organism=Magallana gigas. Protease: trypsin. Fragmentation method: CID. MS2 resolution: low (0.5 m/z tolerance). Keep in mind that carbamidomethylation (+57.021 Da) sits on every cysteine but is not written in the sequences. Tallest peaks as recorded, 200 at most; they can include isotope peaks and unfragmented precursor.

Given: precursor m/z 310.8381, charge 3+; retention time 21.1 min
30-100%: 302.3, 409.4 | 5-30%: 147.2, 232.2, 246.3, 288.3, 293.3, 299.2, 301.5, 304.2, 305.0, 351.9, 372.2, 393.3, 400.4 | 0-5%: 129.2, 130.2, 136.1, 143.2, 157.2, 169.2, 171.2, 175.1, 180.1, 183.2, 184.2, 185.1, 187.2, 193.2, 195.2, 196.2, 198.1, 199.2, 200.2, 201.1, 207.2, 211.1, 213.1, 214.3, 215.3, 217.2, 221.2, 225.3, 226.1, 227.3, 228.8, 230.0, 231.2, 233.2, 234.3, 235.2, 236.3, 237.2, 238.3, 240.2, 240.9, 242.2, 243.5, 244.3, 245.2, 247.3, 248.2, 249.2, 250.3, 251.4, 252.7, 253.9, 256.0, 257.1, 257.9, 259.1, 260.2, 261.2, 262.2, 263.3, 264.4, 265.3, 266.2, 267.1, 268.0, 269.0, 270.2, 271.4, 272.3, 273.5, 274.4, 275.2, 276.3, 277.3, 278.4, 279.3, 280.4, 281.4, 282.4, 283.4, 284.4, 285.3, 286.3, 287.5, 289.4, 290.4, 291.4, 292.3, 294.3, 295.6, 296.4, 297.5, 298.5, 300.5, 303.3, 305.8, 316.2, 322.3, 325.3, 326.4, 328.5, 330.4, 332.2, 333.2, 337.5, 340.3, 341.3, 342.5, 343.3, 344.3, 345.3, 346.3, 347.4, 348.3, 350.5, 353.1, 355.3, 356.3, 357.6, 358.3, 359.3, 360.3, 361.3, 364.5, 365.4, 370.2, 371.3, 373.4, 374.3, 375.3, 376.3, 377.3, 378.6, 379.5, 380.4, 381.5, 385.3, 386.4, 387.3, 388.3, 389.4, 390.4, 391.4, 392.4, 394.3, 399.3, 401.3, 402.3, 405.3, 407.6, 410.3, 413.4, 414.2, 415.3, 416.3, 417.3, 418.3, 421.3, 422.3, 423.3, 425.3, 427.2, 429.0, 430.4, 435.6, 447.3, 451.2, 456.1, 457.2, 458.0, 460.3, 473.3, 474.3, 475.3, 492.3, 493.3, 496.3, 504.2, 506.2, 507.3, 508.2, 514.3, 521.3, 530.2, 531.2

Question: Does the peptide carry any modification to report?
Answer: No, none.

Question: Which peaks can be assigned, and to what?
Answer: y2 (232.2) | y4 (475.3) | y6++ (351.9) | y7++ (409.4) | b4 (456.1)

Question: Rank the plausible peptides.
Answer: LDINKDGR
Certainty: 99%

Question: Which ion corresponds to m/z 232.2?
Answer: The ion y2 gives the peak at m/z 232.2; it corresponds to the last 2 residues (GR), charge 1+.

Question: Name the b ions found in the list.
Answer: b4.

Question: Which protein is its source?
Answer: Calcium-binding mitochondrial carrier protein SCaMC-2 (CGI_10017741, K1QR48), residues 24 to 31.